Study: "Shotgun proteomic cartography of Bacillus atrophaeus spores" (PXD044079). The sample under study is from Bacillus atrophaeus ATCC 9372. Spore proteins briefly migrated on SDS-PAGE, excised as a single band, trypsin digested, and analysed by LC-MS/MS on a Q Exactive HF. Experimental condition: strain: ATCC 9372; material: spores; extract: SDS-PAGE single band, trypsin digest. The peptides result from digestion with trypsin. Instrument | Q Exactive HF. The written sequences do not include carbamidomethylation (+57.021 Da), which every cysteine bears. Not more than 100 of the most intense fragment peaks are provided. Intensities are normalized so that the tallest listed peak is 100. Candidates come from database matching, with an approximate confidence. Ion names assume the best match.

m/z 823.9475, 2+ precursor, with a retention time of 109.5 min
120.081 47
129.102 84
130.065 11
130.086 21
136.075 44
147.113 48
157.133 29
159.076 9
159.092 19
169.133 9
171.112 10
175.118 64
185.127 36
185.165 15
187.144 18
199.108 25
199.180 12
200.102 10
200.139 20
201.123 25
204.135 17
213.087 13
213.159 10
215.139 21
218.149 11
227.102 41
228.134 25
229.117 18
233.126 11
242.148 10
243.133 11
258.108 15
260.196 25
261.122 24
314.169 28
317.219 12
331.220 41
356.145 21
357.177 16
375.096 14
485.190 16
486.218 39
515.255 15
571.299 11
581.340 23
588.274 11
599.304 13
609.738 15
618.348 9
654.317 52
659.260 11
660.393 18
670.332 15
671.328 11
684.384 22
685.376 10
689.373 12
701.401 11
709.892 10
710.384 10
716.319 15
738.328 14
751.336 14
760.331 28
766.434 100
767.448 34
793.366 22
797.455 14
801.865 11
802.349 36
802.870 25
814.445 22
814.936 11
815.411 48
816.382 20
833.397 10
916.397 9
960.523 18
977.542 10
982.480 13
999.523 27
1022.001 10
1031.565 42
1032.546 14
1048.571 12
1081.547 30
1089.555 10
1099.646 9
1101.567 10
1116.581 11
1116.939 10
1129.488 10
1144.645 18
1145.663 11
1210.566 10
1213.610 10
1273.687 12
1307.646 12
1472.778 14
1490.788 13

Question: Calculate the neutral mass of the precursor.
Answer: 1645.880 Da, the result of (m/z minus 1.00728) times 2.

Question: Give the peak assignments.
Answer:
* 175.118 = y1
* 331.220 = y2
* 701.401 = y5
* 977.542 = y7
* 1048.571 = y8
* 581.340 = y9 2+
* 709.892 = y11 2+
* 766.434 = y12 2+
* 229.117 = b2
* 357.177 = b3
* 486.218 = b4
* 599.304 = b5
* 670.332 = b6
* 833.397 = b7
* 1472.778 = b12
* 571.299 = y4-NH3
* 684.384 = y5-NH3
* 797.455 = y6-NH3
* 960.523 = y7-NH3
* 1031.565 = y8-NH3
* 1144.645 = y9-NH3
* 1273.687 = y10-NH3
* 816.382 = b7-NH3
* 201.123 = a2
* 814.936 = parent-H2O 2+
* 314.169 = EIA internal
* 136.075 = immonium Y

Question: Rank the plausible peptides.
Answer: DLQEIAYILQERR
Est. probability: 0.99

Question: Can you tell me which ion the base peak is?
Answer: The ion y12 2+ gives the peak at m/z 766.434; it corresponds to the last 12 residues (LQEIAYILQERR), charge 2+.

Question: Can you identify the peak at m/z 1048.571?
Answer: The peak at m/z 1048.571 is y8: the last 8 residues (AYILQERR), charge 1+.

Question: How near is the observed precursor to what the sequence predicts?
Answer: Error +1.0 ppm vs. calculated m/z 823.9467.